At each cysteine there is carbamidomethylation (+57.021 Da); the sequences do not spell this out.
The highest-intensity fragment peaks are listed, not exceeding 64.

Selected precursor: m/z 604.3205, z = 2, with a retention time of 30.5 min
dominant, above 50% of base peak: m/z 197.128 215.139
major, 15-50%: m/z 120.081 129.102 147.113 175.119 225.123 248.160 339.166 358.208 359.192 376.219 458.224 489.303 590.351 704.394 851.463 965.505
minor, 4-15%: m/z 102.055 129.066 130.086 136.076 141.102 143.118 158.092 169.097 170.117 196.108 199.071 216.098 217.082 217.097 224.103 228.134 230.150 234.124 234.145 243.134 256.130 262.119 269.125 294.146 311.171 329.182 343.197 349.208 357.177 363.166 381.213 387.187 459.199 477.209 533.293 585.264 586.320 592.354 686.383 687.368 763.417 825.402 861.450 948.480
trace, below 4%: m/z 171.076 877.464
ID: EINFNTLQTK
Conf.: high
PTMs: none; Formula: C53H86N14O18; Mass error: +1.7 ppm; Share of listed intensity explained: 66%
Annotated peaks: 147.113 is y1; 248.160 is y2; 376.219 is y3; 489.303 is y4; 590.351 is y5; 704.394 is y6; 851.463 is y7; 965.505 is y8; 243.134 is b2; 357.177 is b3; 129.102 is y1-H2O; 130.086 is y1-NH3; 230.150 is y2-H2O; 358.208 is y3-H2O; 359.192 is y3-NH3; 686.383 is y6-H2O; 687.368 is y6-NH3; 948.480 is y8-NH3; 225.123 is b2-H2O; 339.166 is b3-H2O; 102.055 is a1; 215.139 is a2; 329.182 is a3; 216.098 is internal-NT; 228.134 is internal-IN; 234.124 is internal-NF-CO; 262.119 is internal-NF; 343.197 is internal-TLQ; 363.166 is internal-FNT; 477.209 is internal-NFNT; 120.081 is imm F

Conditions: Material from Homo sapiens was analysed. Recorded for this sample: clinical group: histologically normal; time: adult; material: heart; extract: basic reversed-phase peptide fractionation; method: basic reversed-phase fractionation, LTQ Orbitrap Velos; fraction: 07. Fragmentation method: HCD.